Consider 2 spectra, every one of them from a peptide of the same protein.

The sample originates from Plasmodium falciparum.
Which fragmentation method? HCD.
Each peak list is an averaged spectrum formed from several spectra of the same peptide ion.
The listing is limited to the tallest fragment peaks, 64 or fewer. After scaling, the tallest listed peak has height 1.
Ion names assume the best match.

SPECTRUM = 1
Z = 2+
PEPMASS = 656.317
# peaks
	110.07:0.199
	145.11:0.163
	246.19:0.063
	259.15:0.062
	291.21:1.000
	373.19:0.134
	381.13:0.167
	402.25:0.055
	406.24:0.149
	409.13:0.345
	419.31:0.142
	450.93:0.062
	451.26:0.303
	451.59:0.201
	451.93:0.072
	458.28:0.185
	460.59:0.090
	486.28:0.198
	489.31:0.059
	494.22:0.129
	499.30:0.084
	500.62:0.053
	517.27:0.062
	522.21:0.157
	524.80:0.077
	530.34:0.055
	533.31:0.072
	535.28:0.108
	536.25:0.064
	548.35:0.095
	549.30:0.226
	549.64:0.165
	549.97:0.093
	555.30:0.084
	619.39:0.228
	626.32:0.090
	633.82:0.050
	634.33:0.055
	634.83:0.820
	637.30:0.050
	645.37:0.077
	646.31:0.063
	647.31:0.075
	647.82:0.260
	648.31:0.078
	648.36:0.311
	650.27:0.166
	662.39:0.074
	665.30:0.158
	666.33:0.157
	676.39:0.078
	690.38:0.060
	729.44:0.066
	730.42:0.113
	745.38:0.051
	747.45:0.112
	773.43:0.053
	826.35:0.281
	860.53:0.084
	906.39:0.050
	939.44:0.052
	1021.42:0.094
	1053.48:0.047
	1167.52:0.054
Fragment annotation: 291.21: y1, 826.35: y5, 486.28: b3, 458.28: a3, 145.11: cleaved tag, 666.33: y4, 406.24: y2, 373.19: b2, 535.28: y3, 1021.42: b7, 648.31: y4-H2O, 647.31: precursor-H2O^2+, 646.31: b4, 259.15: b1, 517.27: y3-H2O, 939.44: y6, 906.39: b6, 1053.48: y7
Plausible peptides:
- (+144.10)-NNIC(+57.02)MEDK(+144.10) 99%

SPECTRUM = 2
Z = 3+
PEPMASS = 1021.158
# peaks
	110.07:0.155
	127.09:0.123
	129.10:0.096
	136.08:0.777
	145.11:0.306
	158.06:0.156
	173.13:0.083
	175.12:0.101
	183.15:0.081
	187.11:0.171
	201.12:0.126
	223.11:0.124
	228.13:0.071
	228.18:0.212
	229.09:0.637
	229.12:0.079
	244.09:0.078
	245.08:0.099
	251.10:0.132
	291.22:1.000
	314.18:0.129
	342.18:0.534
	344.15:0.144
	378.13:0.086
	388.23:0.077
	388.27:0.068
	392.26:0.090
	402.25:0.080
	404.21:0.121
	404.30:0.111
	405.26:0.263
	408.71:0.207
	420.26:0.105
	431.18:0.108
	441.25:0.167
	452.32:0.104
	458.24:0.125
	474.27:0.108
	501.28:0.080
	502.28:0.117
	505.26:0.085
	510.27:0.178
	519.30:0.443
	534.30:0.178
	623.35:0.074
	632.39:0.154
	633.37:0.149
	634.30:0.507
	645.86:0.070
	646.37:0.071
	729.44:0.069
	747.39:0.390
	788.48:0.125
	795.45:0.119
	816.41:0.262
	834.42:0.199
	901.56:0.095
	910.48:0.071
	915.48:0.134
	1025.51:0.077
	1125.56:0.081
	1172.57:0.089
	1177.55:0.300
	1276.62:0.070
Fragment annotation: 291.22: y1, 136.08: imm(Y), 229.09: internal-NN, 342.18: internal-INN, 634.30: b5, 519.30: y3, 747.39: b6, 145.11: cleaved tag, 1177.55: b10, 405.26: y2, 816.41: b7-H2O, 834.42: b7, 187.11: internal-SV, 632.39: y4, 344.15: internal-VED, 915.48: b8-H2O, 251.10: internal-YS, 201.12: internal-IS, 223.11: internal-YS-CO, 404.21: b3, 795.45: y5, 502.28: y3-NH3, 431.18: internal-SVED, 245.08: internal-ED, 1172.57: y8, 378.13: internal-FDD, 505.26: b4, 173.13: internal-IS-CO, 229.12: internal-VE, 388.23: y2-NH3, 1025.51: y7, 910.48: y6, 228.13: internal-IN, 1276.62: b11
Plausible peptides:
- (+144.10)-MGATEISVEDVYSLSYFDDYINNK(+144.10) 99%

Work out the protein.
Ubiquitin carboxyl-terminal hydrolase UCH54 (UCH54, Q8IIJ6).

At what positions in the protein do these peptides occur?
MGATEISVEDVYSLSYFDDYINNK (29-52), NNICMEDK (89-96).

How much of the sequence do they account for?
They account for 32 of the protein's 465 residues (7%).